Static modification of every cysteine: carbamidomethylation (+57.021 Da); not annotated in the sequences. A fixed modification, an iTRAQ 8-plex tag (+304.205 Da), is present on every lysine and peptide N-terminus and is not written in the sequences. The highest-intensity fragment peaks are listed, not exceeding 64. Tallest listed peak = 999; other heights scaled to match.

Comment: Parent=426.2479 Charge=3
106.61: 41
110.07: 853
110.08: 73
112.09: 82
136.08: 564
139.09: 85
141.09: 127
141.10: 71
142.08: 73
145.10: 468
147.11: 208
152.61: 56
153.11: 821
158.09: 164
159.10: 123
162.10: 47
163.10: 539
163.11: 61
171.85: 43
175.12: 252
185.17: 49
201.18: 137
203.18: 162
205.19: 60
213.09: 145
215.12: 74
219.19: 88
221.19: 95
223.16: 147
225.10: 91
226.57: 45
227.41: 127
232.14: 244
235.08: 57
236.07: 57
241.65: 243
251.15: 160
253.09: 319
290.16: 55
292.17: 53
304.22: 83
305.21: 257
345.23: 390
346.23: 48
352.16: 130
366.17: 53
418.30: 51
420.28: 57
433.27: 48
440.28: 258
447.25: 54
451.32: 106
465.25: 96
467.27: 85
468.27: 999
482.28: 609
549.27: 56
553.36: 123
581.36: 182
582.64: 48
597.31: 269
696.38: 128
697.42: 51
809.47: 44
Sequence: YLVN[Deamidated]HLGR (99%)
PTMs: deamidation on N4
Molecular formula: C51[13C]7H93N16[15N]O15
Calculated mass: 1275.7242 Da
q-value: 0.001
From protein: NADH dehydrogenase [ubiquinone] 1 alpha subcomplex subunit 9, mitochondrial (NDUFA9, A0A8C2QSR2)
Residues: 100-107
Precursor neutral mass: 1275.722 Da
Order taken from the database: none
Explained peaks: 110.07 [imm H] | 112.09 [imm R-NH3] | 136.08 [imm Y] | 158.09 [y1-NH3+] | 175.12 [y1+] | 215.12 [y2-NH3+] | 223.16 [int HL-CO] | 225.10 [int N[Deamidated]H-CO] | 232.14 [y2+] | 241.65 [y4++] | 251.15 [int HL] | 253.09 [int N[Deamidated]H] | 345.23 [y3+] | 352.16 [int VN[Deamidated]H] | 366.17 [int N[Deamidated]HL] | 440.28 [a1+] | 465.25 [y4-NH3+] | 468.27 [b1+] | 482.28 [y4+] | 553.36 [a2+] | 581.36 [b2+] | 597.31 [y5+] | 696.38 [y6+] | 809.47 [y7+]

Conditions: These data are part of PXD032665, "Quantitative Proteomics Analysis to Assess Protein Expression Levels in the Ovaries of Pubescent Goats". The analysed material came from Capra hircus. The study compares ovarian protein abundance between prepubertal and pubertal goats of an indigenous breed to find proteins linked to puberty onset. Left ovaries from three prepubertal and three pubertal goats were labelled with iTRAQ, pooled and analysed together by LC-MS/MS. Recorded for this sample: strain: Anhui white goat; material: ovary; itraq mix: prepubertal and pubertal ovaries. Proteins were digested with trypsin. Note that the instrument was Q Exactive HF.